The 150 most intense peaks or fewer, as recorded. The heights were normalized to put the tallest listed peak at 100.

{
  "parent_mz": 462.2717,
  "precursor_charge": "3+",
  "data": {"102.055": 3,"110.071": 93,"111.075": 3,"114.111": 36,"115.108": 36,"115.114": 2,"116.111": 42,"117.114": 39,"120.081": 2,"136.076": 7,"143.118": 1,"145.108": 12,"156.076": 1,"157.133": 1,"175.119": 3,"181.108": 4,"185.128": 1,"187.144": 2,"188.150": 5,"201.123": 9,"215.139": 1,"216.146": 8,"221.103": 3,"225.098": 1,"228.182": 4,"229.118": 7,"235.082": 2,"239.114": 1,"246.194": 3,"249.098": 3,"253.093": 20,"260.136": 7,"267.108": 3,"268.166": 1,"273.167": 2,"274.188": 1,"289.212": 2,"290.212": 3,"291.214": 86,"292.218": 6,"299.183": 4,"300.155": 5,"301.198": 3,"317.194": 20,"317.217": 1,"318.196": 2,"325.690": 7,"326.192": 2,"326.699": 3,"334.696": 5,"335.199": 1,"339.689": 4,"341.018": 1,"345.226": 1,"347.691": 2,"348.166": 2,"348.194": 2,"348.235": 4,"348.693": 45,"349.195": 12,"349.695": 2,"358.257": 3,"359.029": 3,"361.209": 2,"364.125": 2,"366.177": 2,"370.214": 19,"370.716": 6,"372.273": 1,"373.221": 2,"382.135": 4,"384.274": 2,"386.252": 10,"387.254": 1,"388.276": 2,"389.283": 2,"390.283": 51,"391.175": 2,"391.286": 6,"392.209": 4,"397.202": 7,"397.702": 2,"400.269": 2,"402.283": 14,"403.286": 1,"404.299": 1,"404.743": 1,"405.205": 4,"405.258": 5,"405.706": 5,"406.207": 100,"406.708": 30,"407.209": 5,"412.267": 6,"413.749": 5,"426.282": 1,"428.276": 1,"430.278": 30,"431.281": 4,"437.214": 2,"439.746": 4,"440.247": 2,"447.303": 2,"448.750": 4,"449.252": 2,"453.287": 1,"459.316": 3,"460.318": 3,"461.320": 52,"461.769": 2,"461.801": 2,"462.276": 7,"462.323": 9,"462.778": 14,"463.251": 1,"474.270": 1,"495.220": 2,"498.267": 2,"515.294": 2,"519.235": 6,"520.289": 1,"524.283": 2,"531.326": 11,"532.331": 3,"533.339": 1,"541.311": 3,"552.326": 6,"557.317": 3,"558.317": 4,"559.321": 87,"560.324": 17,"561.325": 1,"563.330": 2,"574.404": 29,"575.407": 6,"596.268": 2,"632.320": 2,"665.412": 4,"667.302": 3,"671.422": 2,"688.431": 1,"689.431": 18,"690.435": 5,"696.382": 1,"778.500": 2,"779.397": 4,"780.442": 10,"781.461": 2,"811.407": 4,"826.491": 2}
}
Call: (itraq4)-ATLEHDLAVK(itraq4) 0.99
Molecular formula: C56[13C]6H105N15[15N]2O18
Theoretical neutral mass: 1383.7965 Da
Bonds covered: 8 of 9
Ion assignments: 291.214 is y1 | 390.283 is y2 | 574.404 is y4 | 689.431 is y5 | 826.491 is y6 | 413.749 is y6++ | 216.146 is b1 | 317.194 is b2 | 430.278 is b3 | 559.321 is b4 | 696.382 is b5 | 348.693 is b5++ | 811.407 is b6 | 406.207 is b6++ | 498.267 is b8++ | 274.188 is y1-NH3 | 372.273 is y2-H2O | 671.422 is y5-H2O | 404.743 is y6-H2O++ | 299.183 is b2-H2O | 412.267 is b3-H2O | 541.311 is b4-H2O | 339.689 is b5-H2O++ | 397.202 is b6-H2O++ | 188.150 is a1 | 402.283 is a3 | 531.326 is a4 | 462.276 is prec+++ | 157.133 is int LA-CO | 185.128 is int LA | 187.144 is int TL-CO | 201.123 is int DL-CO | 215.139 is int TL | 225.098 is int HD-CO | 229.118 is int DL | 239.114 is int EH-CO | 249.098 is int EH-H2O | 253.093 is int HD | 267.108 is int EH | 300.155 is int DLA | 364.125 is int EHD-H2O | 366.177 is int HDL | 382.135 is int EHD | 437.214 is int HDLA | 495.220 is int LEHD | 102.055 is immonium E | 110.071 is immonium H | 145.108 is tag ion | 114.111 is reporter ion | 115.108 is reporter ion | 115.114 is reporter ion | 116.111 is reporter ion | 117.114 is reporter ion | 111.075 is immonium H iso1 | 292.218 is y1 iso1 | 318.196 is b2 iso1 | 349.195 is b5++ iso1 | 349.695 is b5++ iso2 | 391.286 is y2 iso1 | 397.702 is b6-H2O++ iso1 | 403.286 is a3 iso1 | 406.708 is b6++ iso1 | 407.209 is b6++ iso2 | 431.281 is b3 iso1 | 532.331 is a4 iso1 | 533.339 is a4 iso2 | 560.324 is b4 iso1 | 561.325 is b4 iso2 | 575.407 is y4 iso1 | 690.435 is y5 iso1

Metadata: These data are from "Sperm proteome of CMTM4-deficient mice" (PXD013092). The sample derives from Mus musculus. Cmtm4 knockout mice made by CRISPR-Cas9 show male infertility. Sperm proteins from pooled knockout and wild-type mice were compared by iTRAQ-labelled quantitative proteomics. Protease used: trypsin. Note that the instrument was Q Exactive.